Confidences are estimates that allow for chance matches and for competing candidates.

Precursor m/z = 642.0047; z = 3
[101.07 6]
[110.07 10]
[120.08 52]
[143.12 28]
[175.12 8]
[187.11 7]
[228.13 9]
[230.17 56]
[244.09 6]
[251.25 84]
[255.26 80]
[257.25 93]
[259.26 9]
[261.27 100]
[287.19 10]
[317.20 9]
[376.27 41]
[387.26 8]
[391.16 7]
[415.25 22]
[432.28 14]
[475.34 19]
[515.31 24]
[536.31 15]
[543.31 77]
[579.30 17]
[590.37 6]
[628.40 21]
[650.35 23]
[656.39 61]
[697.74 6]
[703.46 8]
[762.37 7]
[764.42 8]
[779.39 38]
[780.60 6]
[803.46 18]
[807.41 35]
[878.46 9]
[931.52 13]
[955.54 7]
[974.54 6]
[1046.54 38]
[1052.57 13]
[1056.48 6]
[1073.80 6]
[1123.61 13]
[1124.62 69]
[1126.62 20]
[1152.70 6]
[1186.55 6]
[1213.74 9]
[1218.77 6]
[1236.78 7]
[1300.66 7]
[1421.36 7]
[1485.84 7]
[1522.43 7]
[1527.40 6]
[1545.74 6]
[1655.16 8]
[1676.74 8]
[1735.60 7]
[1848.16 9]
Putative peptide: (tmt)-GQQIFQDVENC(cam)K(tmt) (confidence 99%)
Modified residues: a TMT 6/10/11-plex tag on the N-terminus, carbamidomethylation on C11 and a TMT 6/10/11-plex tag on K12 | Elemental formula: C77[13C]8H136N20[15N]2O26S | Monoisotopic mass: 1922.9926 Da | Precursor mass error: -0.2 ppm | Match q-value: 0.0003 | Residues whose order the peaks leave open: none
Assigned peaks:
- 376.27: y1+
- 536.31: y2+
- 650.35: y3+
- 779.39: y4+
- 878.46: y5+
- 287.19: b1+
- 415.25: b2+
- 543.31: b3+
- 656.39: b4+
- 803.46: b5+
- 931.52: b6+
- 1046.54: b7+
- 762.37: y4-NH3+
- 387.26: a2+
- 515.31: a3+
- 628.40: a4+
- 391.16: int FQD
- 101.07: Q immonium
- 120.08: F immonium
- 230.17: whole tag
Apparently also in the isolation window: (tmt)-SFDIDVK(tmt) (2+), giving y2+ 475.34, b3+ 579.30, y3+ 590.37, y4+ 703.46, b5+ 807.41

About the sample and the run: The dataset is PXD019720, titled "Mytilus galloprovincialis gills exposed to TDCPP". This sample is of Mytilus galloprovincialis origin. The sample: run type: fraction series; material: gills; mixed conditions: control, solvent control (acetone) and TDCPP 10 µg/L at 7 and 28 days; extract: high pH reversed-phase peptide fraction; fraction: fraction 4. Protein digestion was performed with trypsin. The instrument used was LTQ Orbitrap Elite.